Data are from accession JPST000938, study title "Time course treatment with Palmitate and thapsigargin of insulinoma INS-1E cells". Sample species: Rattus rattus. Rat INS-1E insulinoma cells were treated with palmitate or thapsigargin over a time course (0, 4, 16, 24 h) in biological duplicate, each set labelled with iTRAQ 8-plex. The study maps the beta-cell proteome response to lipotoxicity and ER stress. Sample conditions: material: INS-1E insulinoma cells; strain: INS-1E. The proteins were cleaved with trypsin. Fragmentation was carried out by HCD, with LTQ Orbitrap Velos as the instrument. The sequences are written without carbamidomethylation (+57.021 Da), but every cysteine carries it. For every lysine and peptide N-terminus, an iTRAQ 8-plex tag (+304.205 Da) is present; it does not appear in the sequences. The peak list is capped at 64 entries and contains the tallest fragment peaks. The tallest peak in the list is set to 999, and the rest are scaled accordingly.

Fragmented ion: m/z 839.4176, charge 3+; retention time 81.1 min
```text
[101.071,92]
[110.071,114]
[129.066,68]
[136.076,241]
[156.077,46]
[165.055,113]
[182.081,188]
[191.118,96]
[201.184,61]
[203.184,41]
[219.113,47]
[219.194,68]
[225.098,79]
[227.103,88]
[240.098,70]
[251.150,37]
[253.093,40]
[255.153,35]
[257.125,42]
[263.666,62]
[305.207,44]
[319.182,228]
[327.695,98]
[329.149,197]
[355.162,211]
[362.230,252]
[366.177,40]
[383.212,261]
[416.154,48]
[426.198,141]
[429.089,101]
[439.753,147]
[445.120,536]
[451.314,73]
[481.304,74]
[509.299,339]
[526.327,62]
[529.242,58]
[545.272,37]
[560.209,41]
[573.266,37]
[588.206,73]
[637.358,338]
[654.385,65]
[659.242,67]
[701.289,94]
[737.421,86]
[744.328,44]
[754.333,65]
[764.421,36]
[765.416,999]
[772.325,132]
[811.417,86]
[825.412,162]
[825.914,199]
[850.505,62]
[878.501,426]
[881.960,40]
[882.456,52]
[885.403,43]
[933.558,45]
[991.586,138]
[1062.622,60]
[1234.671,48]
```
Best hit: GFQQILAGDYDHLPEQAFY
Estimated confidence: 99%
PTMs: only the fixed ones; Calculated mass: 2515.2326 Da; Intensity explained: 66%; Backbone bonds with an ion: 12 of 18; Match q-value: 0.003; Measured neutral mass: 2515.231 Da; Order not fixed by the main ion series: G8-D9, Y10-H12, P14-A17
Fragment ions: [(182.081, "y1"), (329.149, "y2"), (754.333, "y6"), (362.230, "b1"), (509.299, "b2"), (637.358, "b3"), (765.416, "b4"), (878.501, "b5"), (991.586, "b6"), (1062.622, "b7"), (1234.671, "b9"), (825.412, "b12^2+"), (881.960, "b13^2+"), (481.304, "a2"), (737.421, "a4"), (850.505, "a5"), (129.066, "AG internal"), (191.118, "AF-CO internal"), (219.113, "AF internal"), (225.098, "DH-CO internal"), (227.103, "PE internal"), (251.150, "HL internal"), (253.093, "DH internal"), (257.125, "QQ internal"), (355.162, "PEQ internal"), (366.177, "DHL internal"), (416.154, "YDH internal"), (426.198, "PEQA internal"), (529.242, "YDHL internal"), (573.266, "PEQAF internal"), (101.071, "immonium Q"), (110.071, "immonium H"), (136.076, "immonium Y"), (305.207, "whole tag"), (825.914, "b12^2+ M+1"), (882.456, "b13^2+ M+1")]